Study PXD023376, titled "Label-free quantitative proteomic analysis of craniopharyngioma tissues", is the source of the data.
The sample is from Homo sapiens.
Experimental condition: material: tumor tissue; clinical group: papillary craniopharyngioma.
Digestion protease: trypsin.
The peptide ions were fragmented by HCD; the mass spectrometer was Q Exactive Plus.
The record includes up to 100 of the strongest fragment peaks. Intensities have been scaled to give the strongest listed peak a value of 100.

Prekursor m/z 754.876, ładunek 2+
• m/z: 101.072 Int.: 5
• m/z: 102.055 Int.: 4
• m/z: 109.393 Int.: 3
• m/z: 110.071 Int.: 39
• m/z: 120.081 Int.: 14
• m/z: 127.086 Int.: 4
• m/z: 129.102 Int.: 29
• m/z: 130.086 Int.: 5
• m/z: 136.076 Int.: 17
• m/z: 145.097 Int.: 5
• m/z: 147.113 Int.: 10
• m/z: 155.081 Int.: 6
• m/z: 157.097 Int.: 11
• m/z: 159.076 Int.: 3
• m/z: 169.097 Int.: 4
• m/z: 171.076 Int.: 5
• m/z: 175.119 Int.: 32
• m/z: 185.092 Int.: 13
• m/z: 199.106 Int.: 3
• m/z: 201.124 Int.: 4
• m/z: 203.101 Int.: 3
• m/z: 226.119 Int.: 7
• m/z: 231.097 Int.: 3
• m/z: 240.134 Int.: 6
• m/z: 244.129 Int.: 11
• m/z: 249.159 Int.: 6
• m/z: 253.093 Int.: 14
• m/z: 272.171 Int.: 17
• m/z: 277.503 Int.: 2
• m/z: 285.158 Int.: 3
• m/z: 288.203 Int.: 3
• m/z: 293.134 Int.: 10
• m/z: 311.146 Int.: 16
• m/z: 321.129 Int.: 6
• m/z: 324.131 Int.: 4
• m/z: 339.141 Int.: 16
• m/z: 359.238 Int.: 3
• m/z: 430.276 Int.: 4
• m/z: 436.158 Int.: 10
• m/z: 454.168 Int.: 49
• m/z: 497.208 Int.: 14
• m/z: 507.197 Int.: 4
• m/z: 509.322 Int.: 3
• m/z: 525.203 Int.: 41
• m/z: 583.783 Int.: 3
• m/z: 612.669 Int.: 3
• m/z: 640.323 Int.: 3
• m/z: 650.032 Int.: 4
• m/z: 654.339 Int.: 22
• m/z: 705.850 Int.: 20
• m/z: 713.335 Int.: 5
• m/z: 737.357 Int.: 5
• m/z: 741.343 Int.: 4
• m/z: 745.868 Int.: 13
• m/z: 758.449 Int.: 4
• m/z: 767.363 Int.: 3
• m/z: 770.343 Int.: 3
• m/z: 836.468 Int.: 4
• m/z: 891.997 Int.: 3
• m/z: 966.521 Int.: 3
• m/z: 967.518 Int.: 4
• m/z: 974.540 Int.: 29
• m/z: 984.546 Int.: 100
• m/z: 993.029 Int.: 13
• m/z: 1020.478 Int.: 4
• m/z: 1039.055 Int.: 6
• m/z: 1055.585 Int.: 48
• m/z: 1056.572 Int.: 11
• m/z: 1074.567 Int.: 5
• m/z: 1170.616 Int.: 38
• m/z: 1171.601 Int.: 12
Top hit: GGSHDAPENTLAAIR (confidence 0.99)
Modifications: none
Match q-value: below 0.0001
Organism: Homo sapiens
Measured neutral mass: 1507.737 Da
Fragment assignments:
mz,ion
102.06,immonium E
110.07,immonium H
169.10,internal AP
175.12,y1
253.09,internal HD
288.20,y2
311.15,a4
321.13,b4-H2O
324.13,internal HDA
339.14,b4
359.24,y3
430.28,y4
436.16,b5-H2O
454.17,b5
497.21,a6
507.20,b6-H2O
525.20,b6
654.34,y12^2+
745.87,p-H2O^2+
758.45,y7
967.52,y9-NH3
984.55,y9
1055.59,y10
1170.62,y11